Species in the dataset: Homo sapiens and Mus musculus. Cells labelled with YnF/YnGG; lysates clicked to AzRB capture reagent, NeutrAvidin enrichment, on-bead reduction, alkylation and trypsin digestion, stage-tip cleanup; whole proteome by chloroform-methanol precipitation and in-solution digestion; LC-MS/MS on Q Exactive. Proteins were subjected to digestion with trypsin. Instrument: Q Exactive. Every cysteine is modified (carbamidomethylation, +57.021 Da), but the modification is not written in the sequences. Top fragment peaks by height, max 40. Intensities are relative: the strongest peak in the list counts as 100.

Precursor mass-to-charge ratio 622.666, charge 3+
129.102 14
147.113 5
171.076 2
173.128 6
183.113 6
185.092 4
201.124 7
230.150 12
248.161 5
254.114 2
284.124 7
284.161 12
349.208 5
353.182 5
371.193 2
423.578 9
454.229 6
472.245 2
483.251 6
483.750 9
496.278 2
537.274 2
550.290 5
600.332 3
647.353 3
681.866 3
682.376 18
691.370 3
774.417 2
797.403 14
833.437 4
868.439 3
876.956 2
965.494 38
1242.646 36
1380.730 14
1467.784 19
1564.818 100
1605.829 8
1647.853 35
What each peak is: 147.113 y1 +K | 248.161 y2 +T | 349.208 y3 +T | 496.278 y4 +F | 682.376 y6 +SV | 797.403 y7 +N(+0.98) | 868.439 y8 +A | 965.494 y9 +P | 483.251 y9++ | 647.353 y12++ +VTK | 1380.730 y13 +S | 1467.784 y14 +S | 1564.818 y15 +P | 833.437 y16++ +T | 876.956 y17++ +S | 201.124 b2 +LS | 129.102 y1-H2O | 230.150 y2-H2O | 681.866 y13-H2O++ | 1647.853 y16-H2O | 183.113 b2-H2O | 284.161 b3-H2O | 173.128 a2 | 185.092 PS internal | 284.124 PAN(+0.98) internal | 371.193 PSSV internal | 600.332 PSSVTK internal
Suggested sequence: LSTPSSVTKPAN(+0.98)SVFTTK
Reliability: 0.99
Molecular formula: C82H136N20O29; Calculated monoisotopic mass: 1864.9782 Da; Share of listed intensity explained: 79%; Backbone bonds with an ion: 14 of 17; Protein match: Zinc finger CCCH-type antiviral protein 1 (ZC3HAV1, Q7Z2W4); Precursor neutral mass: 1864.976 Da